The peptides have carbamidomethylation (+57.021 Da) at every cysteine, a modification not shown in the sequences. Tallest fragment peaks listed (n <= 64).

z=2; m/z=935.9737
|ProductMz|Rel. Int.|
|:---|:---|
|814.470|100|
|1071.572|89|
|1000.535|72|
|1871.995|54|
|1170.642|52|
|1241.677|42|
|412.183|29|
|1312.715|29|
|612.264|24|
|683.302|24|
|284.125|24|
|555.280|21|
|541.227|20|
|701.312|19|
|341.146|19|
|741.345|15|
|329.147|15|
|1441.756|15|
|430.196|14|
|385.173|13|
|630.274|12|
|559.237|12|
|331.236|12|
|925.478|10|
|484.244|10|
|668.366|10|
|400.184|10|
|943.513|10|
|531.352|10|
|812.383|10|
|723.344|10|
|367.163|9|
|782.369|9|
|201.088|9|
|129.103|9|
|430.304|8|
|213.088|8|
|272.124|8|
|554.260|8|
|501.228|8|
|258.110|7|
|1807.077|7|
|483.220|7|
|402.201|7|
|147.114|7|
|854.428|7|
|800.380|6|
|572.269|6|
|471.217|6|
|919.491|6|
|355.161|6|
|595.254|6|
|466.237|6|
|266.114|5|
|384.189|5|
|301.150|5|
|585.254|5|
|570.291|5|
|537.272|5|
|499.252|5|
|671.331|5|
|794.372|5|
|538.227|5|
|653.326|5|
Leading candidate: ETAGAEAAVAGEPGETVAIK
Reliability: 99%
Precursor mass error: +0.5 ppm
Intensity explained: 76%
Cleavages seen: 12 of 19
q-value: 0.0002
Stretches of unproven order: E1-A5, P13-E15, A18-I19
Peak labels: {"814.470": "y8", "1071.572": "y11", "1000.535": "y10", "1170.642": "y12", "1241.677": "y13", "412.183": "b5-H2O", "1312.715": "y14", "612.264": "b7-H2O", "683.302": "b8-H2O", "284.125": "b3-H2O", "555.280": "int. PGETVA", "541.227": "b6-H2O", "701.312": "b8", "341.146": "b4-H2O", "329.147": "int. AGAE", "1441.756": "y15", "430.196": "b5", "385.173": "int. PGET", "630.274": "b7", "559.237": "b6", "331.236": "y3", "484.244": "int. PGETV", "943.513": "y9", "531.352": "y5", "782.369": "b9-H2O", "201.088": "int. AE", "129.103": "y1-H2O", "430.304": "y4", "213.088": "b2-H2O", "272.124": "int. AEA", "258.110": "int. GAE", "402.201": "a5", "147.114": "y1", "800.380": "b9", "355.161": "int. AGEP", "301.150": "int. TAGA"}

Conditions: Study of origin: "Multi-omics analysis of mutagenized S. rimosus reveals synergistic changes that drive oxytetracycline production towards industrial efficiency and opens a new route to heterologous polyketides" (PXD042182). The sample was prepared from Streptomyces rimosus subsp. rimosus. Sample details: material: cells. Protease for the digest: trypsin. These spectra were measured on Q Exactive HF. Note that fragments of known charge are reported as if singly charged.